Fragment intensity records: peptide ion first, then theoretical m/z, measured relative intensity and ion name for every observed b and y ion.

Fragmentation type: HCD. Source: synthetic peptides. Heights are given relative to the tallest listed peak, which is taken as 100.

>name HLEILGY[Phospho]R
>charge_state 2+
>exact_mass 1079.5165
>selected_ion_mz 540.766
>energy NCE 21
Mass	relative abundance	Annotation
175.119	7.0	y1
247.142	2.0	b4^2+
251.150	98.0	b2
380.193	21.0	b3
472.236	4.0	y7^2+
475.170	23.0	y3
493.277	26.0	b4
588.254	29.0	y4
606.361	18.0	b5
701.338	30.0	y5
830.381	100.0	y6
943.465	35.0	y7

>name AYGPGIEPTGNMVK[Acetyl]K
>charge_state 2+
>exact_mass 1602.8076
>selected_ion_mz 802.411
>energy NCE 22
Mass	relative abundance	Annotation
147.113	5.0	y1
235.108	2.0	b2
292.129	2.0	b3
317.218	7.0	y2
416.287	2.0	y3
446.203	3.0	b5
547.327	2.0	y4
559.287	26.0	b6
656.850	71.0	y12^2+
661.370	1.0	y5
685.361	100.0	y13^2+
688.330	25.0	b7
718.392	3.0	y6
766.893	7.0	y14^2+
819.439	1.0	y7
886.430	1.0	b9
916.492	61.0	y8
1045.535	44.0	y9
1158.619	4.0	y10
1188.535	1.0	b12
1215.640	3.0	y11
1287.604	3.0	b13
1312.693	3.0	y12
1369.714	4.0	y13
1457.709	3.0	b14

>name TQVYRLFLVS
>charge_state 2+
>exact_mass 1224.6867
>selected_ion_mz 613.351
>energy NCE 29
Mass	relative abundance	Annotation
106.050	3.0	y1
205.118	17.0	y2
230.114	35.0	b2
318.202	1.0	y3
329.182	6.0	b3
381.219	6.0	b6^2+
454.753	17.0	b7^2+
511.295	16.0	b8^2+
560.829	2.0	b9^2+
648.346	6.0	b5
734.456	3.0	y6
761.430	13.0	b6
897.519	22.0	y7
908.499	41.0	b7
996.588	53.0	y8
1021.583	100.0	b8
1120.651	7.0	b9

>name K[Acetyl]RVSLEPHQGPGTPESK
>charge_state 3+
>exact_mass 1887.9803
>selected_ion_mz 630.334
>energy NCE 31
Mass	relative abundance	Annotation
147.113	13.0	y1
234.145	43.0	y2
363.187	11.0	y3
378.224	3.0	b6^2+
426.751	3.0	b7^2+
460.240	31.0	y4
495.280	24.0	b8^2+
513.314	3.0	b4
519.254	4.0	y10^2+
559.309	27.0	b9^2+
567.781	46.0	y11^2+
587.820	20.0	b10^2+
626.398	7.0	b5
664.857	8.0	b12^2+
715.362	34.0	y7
755.441	100.0	b6
772.384	40.0	y8
828.429	24.0	b15^2+
852.494	11.0	b7
871.945	4.0	b16^2+
900.442	10.0	y9
989.553	12.0	b8
1037.501	2.0	y10
1117.611	3.0	b9

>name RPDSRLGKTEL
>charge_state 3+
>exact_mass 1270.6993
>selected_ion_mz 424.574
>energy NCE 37
Mass	relative abundance	Annotation
132.102	41.0	y1
254.161	13.0	b2
306.664	22.0	b5^2+
362.192	2.0	y3
363.206	5.0	b6^2+
369.188	100.0	b3
391.717	51.0	b7^2+
452.267	12.0	y8^2+
455.764	43.0	b8^2+
506.288	6.0	b9^2+
547.309	5.0	y5
558.306	3.0	y10^2+
570.810	16.0	b10^2+
782.427	7.0	b7
903.526	4.0	y8
1115.605	3.0	y10

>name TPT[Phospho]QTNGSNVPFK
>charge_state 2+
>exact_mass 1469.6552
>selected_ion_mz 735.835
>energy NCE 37
Mass	relative abundance	Annotation
147.113	17.0	y1
199.108	3.0	b2
294.181	23.0	y2
391.234	100.0	y3
490.302	8.0	y4
604.345	3.0	y5
691.377	2.0	y6
748.399	8.0	y7
862.442	12.0	y8
963.489	21.0	y9
1091.548	9.0	y10

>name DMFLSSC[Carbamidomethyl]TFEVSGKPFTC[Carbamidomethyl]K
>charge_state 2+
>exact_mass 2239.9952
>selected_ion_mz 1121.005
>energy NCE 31
Mass	relative abundance	Annotation
147.113	2.0	y1
247.075	56.0	b2
307.143	16.0	y2
394.143	85.0	b3
408.191	17.0	y3
507.227	22.0	b4
555.260	3.0	y4
594.259	9.0	b5
652.312	100.0	y5
780.407	6.0	y6
780.863	2.0	y13^2+
824.379	12.0	y14^2+
837.429	22.0	y7
841.322	2.0	b7
867.895	18.0	y15^2+
924.461	67.0	y8
997.971	10.0	y17^2+
1023.529	28.0	y9
1152.572	20.0	y10
1218.481	3.0	b10
1299.640	18.0	y11
1400.688	13.0	y12
1560.719	7.0	y13
1647.750	6.0	y14
1734.783	8.0	y15

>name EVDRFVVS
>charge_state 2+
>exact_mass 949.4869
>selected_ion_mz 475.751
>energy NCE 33
Mass	relative abundance	Annotation
106.050	34.0	y1
205.118	27.0	y2
229.118	3.0	b2
500.246	26.0	b4
607.356	3.0	y5
647.315	51.0	b5
722.383	31.0	y6
746.383	100.0	b6
821.452	3.0	y7
845.452	17.0	b7

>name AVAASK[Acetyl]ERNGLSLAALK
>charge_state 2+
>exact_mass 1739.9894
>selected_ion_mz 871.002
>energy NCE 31
Mass	relative abundance	Annotation
147.113	91.0	y1
171.113	54.0	b2
242.150	60.0	b3
260.197	100.0	y2
313.187	13.0	b4
331.234	83.0	y3
400.219	8.0	b5
402.271	59.0	y4
513.770	24.0	b10^2+
515.355	22.0	y5
570.325	37.0	b6
602.387	33.0	y6
613.828	79.0	b12^2+
670.370	39.0	b13^2+
705.889	74.0	b14^2+
714.912	10.0	y13^2+
741.407	28.0	b15^2+
750.431	25.0	y14^2+
785.949	55.0	y15^2+
855.468	25.0	b8
969.511	26.0	b9
1026.533	10.0	b10
1042.637	13.0	y10
1139.617	52.0	b11
1171.679	11.0	y11
1226.649	49.0	b12
1339.733	37.0	b13
1410.770	60.0	b14
1428.817	22.0	y13
1481.807	97.0	b15
1570.891	12.0	y15
1594.891	59.0	b16

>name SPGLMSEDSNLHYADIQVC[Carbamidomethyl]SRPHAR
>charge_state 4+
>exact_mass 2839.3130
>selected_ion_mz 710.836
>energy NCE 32
Mass	relative abundance	Annotation
175.119	14.0	y1
185.092	26.0	b2
242.114	61.0	b3
246.156	2.0	y2
355.198	22.0	b4
362.204	2.0	y6^2+
442.219	3.0	y7^2+
480.268	12.0	y4
486.238	7.0	b5
491.754	2.0	y8^2+
555.783	3.0	y9^2+
570.615	22.0	y14^3+
608.309	3.0	y15^3+
612.325	52.0	y10^2+
634.782	4.0	b12^2+
646.323	2.0	y16^3+
669.838	13.0	y11^2+
675.334	16.0	y17^3+
702.313	6.0	b7
705.357	60.0	y12^2+
713.676	19.0	y18^3+
756.691	13.0	y19^3+
785.701	81.0	y20^3+
786.889	100.0	y13^2+
817.340	3.0	b8
829.382	66.0	y21^3+
855.418	90.0	y14^2+
867.076	10.0	y22^3+
886.083	20.0	y23^3+
911.960	23.0	y15^2+
918.434	2.0	y24^3+
968.982	10.0	y16^2+
1012.498	22.0	y17^2+
1018.415	2.0	b10
1070.011	16.0	y18^2+
1131.499	2.0	b11
1134.532	12.0	y19^2+
1178.048	23.0	y20^2+
1223.643	3.0	y10
1243.569	5.0	y21^2+

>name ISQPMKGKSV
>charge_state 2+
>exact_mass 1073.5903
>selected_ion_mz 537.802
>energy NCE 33
Mass	relative abundance	Annotation
118.086	3.0	y1
201.123	7.0	b2
205.118	14.0	y2
329.182	2.0	b3
333.213	2.0	y3
373.715	13.0	y7^2+
390.235	7.0	y4
437.744	3.0	y8^2+
479.263	5.0	b9^2+
481.260	12.0	y9^2+
518.330	13.0	y5
649.370	6.0	y6
746.423	100.0	y7
870.487	3.0	b8
874.482	2.0	y8
961.514	15.0	y9

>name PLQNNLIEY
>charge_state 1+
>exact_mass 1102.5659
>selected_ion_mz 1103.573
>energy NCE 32
Mass	relative abundance	Annotation
211.144	21.0	b2
339.203	79.0	b3
453.246	35.0	b4
567.289	75.0	b5
680.373	100.0	b6
793.457	23.0	b7
922.499	9.0	b8

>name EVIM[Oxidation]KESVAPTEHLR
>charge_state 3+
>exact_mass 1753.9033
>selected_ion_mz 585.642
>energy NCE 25
Mass	relative abundance	Annotation
229.118	22.0	b2
342.202	2.0	b3
376.706	29.0	y6^2+
412.225	9.0	y7^2+
425.262	2.0	y3
466.742	2.0	b8^2+
502.260	2.0	b9^2+
554.305	3.0	y4
655.352	100.0	y5
707.361	3.0	y12^2+
746.375	1.0	b6
752.405	31.0	y6
763.903	32.0	y13^2+
823.442	6.0	y7
833.407	3.0	b7
932.476	3.0	b8
1003.513	5.0	b9

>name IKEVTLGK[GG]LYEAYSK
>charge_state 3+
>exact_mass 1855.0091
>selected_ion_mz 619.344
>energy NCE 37
Mass	relative abundance	Annotation
147.113	30.0	y1
199.108	4.0	y3^2+
234.145	71.0	y2
242.186	20.0	b2
371.229	31.0	b3
397.208	50.0	y3
468.245	62.0	y4
470.297	7.0	b4
558.290	7.0	y8^2+
571.345	19.0	b5
586.801	3.0	y9^2+
597.288	54.0	y5
684.429	11.0	b6
741.451	10.0	b7
760.351	100.0	y6
871.970	4.0	y14^2+
873.435	66.0	y7
983.588	9.0	b8
1115.573	15.0	y8
1172.595	25.0	y9
1285.679	6.0	y10
1386.726	4.0	y11